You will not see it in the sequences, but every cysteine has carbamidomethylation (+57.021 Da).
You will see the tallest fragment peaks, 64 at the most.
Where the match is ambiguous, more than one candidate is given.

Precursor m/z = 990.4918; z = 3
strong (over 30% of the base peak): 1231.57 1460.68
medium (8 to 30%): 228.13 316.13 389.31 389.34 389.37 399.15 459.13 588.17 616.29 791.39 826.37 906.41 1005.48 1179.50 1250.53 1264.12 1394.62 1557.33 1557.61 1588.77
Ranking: {"LNNTPDADWLQLKPLAGTDDSVVSEDR": 0.90}
Mods: none; Molecular formula: C127H201N35O47; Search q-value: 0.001; Protein: Solute carrier family 39 member 10 (SLC39A10, F1MM82); Species: Bos taurus
Fragment annotation:
b2: 228.13
internal-PDAD: 399.15
y7: 791.39
y8: 906.41
y11: 1179.50
y12: 1250.53
y23++: 1264.12
y14: 1460.68
y15: 1588.77

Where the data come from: The biological material was derived from Bos taurus. Sample details: strain: TBL20 (BL20 infected with Theileria annulata Hissar); material: extracellular vesicles from culture supernatant; treatment: Theileria annulata infection; time: 12 hours conditioning; medium: RPMI with 20% EV-depleted fetal calf serum; extract: ultracentrifugation EV pellet, tryptic digest. Cleaved with trypsin. For these measurements the instrument was Q Exactive.